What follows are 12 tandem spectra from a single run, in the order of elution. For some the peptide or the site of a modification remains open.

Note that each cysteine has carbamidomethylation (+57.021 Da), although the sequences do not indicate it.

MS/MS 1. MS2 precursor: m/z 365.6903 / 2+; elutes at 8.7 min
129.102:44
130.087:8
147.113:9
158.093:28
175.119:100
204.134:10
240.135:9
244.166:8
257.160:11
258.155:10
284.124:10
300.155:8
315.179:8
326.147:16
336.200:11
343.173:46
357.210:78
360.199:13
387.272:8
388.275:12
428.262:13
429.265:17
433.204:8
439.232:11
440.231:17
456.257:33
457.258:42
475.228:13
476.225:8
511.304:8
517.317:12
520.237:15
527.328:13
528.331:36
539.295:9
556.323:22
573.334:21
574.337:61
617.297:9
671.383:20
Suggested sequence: IPSGGDGK
Confidence: probable, 90%
From protein: Integrin alpha-1 (Itga1, Q3V3R4)
Peak assignments: y1-H2O at 129.10, y1-NH3 at 130.09, y1 at 147.11, y2 at 204.13, y5 at 433.20, y6 at 520.24

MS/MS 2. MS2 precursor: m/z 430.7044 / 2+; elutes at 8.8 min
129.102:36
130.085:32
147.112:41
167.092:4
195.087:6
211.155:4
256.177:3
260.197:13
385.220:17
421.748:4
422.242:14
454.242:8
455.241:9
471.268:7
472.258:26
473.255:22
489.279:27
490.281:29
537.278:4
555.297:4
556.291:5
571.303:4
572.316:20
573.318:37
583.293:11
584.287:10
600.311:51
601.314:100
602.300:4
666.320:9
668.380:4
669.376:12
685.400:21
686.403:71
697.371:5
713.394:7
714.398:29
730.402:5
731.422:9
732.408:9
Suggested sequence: GHEQSFR
Confidence: favoured, 80%
Peak assignments: a2 at 167.09, b2 at 195.09, y4 at 537.28, y5 at 666.32

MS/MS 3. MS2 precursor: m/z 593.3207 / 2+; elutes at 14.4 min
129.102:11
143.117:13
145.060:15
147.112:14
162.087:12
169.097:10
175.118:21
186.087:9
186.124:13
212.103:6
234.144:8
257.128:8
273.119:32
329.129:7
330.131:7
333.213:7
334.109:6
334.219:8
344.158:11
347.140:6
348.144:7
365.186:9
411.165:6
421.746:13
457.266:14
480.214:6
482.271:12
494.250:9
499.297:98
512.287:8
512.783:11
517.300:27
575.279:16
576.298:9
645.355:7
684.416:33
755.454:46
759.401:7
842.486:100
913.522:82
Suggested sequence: QGGTSLIWAPR
Confidence: favoured, 80%
Peak assignments: y1 at 175.12, b2 at 186.09, b4 at 344.16, y7 2+ at 421.75, y6 at 755.45, y7 at 842.49

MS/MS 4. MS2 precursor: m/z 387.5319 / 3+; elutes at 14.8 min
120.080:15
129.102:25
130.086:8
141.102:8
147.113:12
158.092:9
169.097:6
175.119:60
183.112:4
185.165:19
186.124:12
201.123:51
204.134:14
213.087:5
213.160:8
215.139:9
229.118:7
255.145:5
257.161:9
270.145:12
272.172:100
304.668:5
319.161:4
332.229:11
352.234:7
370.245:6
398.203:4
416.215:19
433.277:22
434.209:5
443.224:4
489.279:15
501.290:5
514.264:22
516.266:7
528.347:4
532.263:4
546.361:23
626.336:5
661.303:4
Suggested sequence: KFGSDHTGVGR
Confidence: probable, 90%
From protein: Shiftless antiviral inhibitor of ribosomal frameshifting protein homolog (Shfl, Q8CAK3)
Peak assignments: immonium F at 120.08, y1-NH3 at 158.09, y1 at 175.12, y6-H2O 2+ at 304.67, y9-H2O 2+ at 434.21, y5 at 489.28, y6 at 626.34

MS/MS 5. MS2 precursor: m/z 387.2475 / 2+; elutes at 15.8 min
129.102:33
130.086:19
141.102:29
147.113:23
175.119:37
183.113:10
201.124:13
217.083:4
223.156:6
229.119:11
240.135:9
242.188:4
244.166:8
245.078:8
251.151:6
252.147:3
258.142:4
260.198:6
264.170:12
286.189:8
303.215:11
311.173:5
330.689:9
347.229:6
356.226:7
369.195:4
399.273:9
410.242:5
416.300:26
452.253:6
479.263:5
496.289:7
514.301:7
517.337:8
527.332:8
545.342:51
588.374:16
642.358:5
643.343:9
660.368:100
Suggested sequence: KQVASIK
Confidence: uncertain, 45%
Next best: KQVASLK (uncertain, 45%)
Mass alone cannot separate the I and L versions.
Peak assignments (first sequence): y1-H2O at 129.10, y1-NH3 at 130.09, y1 at 147.11, y4-NH3 2+ at 201.12, b2-NH3 at 240.14, y2-H2O at 242.19, y2 at 260.20, y3 at 347.23, b3 at 356.23, b4-NH3 at 410.24, b5-H2O at 496.29, b5 at 514.30, y5 at 517.34

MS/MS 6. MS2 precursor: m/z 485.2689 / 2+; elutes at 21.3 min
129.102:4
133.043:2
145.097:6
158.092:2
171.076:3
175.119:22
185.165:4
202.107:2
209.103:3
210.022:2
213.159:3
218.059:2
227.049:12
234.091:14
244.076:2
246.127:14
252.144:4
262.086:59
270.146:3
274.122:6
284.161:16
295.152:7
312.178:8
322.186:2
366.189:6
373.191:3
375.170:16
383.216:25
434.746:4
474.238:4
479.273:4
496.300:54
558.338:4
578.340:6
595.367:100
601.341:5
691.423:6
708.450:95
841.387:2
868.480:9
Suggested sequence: TCIVIAHR
Confidence: secure, 99%
Peak assignments: immonium C(cam) at 133.04, y1-NH3 at 158.09, y1 at 175.12, IV-CO internal at 185.17, AH internal at 209.10, IV internal at 213.16, a2 at 234.09, b2-H2O at 244.08, CI-CO internal at 246.13, b2 at 262.09, CI internal at 274.12, y2-NH3 at 295.15, y2 at 312.18, IAH internal at 322.19, y3-NH3 at 366.19, CIV internal at 373.19, b3 at 375.17, y3 at 383.22, y7 2+ at 434.75, b4 at 474.24, y4-NH3 at 479.27, y4 at 496.30, y5-NH3 at 578.34, y5 at 595.37, y6-NH3 at 691.42, y6 at 708.45, y7 at 868.48

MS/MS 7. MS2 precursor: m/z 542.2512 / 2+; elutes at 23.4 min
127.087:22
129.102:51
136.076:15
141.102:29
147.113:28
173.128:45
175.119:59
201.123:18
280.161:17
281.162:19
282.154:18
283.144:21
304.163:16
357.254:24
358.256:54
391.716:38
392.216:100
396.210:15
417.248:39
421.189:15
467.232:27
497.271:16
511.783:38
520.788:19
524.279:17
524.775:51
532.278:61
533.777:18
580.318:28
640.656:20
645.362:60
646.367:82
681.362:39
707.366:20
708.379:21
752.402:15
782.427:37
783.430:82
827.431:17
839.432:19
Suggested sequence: EDSATLYER
Confidence: secure, 99%
From protein: Dimethylglycine dehydrogenase, mitochondrial (Dmgdh, Q9DBT9)
Peak assignments: immonium Y at 136.08, y1 at 175.12, y2 at 304.16, y3 at 467.23, y4 at 580.32, y5 at 681.36, y6 at 752.40, y7 at 839.43

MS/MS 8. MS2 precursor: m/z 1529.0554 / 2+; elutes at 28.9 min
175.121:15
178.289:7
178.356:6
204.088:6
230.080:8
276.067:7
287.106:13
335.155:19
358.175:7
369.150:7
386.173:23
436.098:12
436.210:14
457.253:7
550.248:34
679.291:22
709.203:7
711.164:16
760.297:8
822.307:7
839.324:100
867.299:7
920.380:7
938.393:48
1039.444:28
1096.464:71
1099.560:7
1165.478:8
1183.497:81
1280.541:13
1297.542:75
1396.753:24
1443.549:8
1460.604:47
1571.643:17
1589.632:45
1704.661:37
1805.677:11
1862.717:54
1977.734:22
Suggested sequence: VNDGVCDCCDGTDEYNSGTVCENTCR
Confidence: secure, 99%
From protein: Glucosidase 2 subunit beta (Prkcsh, O08795)
Peak assignments: y1 at 175.12, ND internal at 230.08, CD internal at 276.07, y2 at 335.16, a4 at 358.18, b4-NH3 at 369.15, b4 at 386.17, CDC internal at 436.10, y3 at 436.21, y4 at 550.25, y5 at 679.29, b7 at 760.30, y6-NH3 at 822.31, y6 at 839.32, y7-H2O at 920.38, y7 at 938.39, y8 at 1039.44, y9 at 1096.46, y10-H2O at 1165.48, y10 at 1183.50, y11 at 1297.54, y12 at 1460.60, y13-H2O at 1571.64, y13 at 1589.63, y14 at 1704.66

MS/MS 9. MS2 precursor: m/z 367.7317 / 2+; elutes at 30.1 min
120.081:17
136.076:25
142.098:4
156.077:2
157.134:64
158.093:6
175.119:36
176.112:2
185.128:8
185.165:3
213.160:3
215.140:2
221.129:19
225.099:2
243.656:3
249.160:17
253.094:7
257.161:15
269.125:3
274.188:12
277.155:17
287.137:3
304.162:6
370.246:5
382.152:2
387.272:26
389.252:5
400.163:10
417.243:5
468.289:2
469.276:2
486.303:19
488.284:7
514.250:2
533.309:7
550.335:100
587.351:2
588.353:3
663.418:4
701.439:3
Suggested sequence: AGKLAFK
Confidence: probable, 90%
From protein: Fascin-2 (Fscn2, Q32M02)
Peak assignments: immonium F at 120.08, b3 at 257.16, y2-NH3 at 277.16, b4 at 370.25, b6 at 588.35, y6 at 663.42

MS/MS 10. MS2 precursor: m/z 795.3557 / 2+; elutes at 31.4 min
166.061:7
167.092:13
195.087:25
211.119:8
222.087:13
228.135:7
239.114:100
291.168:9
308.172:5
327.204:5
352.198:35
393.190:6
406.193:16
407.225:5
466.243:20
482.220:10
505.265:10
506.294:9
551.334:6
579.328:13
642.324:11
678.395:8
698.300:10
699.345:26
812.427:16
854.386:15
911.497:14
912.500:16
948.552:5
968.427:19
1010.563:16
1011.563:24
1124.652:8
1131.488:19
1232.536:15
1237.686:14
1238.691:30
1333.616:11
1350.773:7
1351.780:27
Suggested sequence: AGQTTYNGVTDCFR
Confidence: probable, 90%
From protein: Electrogenic aspartate/glutamate antiporter SLC25A13, mitochondrial (Slc25a13, Q9QXX4)
Peak assignments: b3-H2O at 239.11, y3 at 482.22, y5 at 698.30, y7 at 854.39, y8 at 968.43, y9 at 1131.49, y10 at 1232.54

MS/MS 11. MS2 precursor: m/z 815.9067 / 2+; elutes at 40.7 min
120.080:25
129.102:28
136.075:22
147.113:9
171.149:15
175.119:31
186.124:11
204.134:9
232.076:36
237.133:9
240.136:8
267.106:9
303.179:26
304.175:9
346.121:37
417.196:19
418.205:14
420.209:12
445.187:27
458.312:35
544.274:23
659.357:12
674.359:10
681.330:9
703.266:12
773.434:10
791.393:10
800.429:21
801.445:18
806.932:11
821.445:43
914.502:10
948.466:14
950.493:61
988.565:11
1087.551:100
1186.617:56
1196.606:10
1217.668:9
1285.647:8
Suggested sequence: ACNVVHEFTDAVIR
Confidence: secure, 99%
From protein: Leukotriene-B4 omega-hydroxylase 3 (Cyp4f14, Q9EP75)
Peak assignments: immonium F at 120.08, y1 at 175.12, b2 at 232.08, VH internal at 237.13, HE internal at 267.11, b3 at 346.12, b4 at 445.19, y4 at 458.31, y9 2+ at 544.27, y7 at 821.45, y8 at 950.49, y9 at 1087.55, y10 at 1186.62

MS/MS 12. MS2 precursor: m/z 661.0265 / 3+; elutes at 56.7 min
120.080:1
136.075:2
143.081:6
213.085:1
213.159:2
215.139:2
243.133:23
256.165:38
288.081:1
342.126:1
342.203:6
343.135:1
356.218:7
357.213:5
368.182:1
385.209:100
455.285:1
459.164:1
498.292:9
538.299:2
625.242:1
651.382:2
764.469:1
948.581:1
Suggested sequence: DGDFVLAESVAILLYLSR
Confidence: probable, 90%
Peak assignments: immonium F at 120.08, immonium Y at 136.08, b3 at 288.08, y4 at 538.30, y5 at 651.38, y6 at 764.47, y8 at 948.58

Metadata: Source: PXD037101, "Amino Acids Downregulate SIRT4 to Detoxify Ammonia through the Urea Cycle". The sample analysed here came from Mus musculus. Conditions of this sample: material: liver; extract: carbamyl-lysine peptide immunoenrichment. Proteolysis: trypsin. MS instrument: Orbitrap Fusion Lumos | fragmentation: HCD.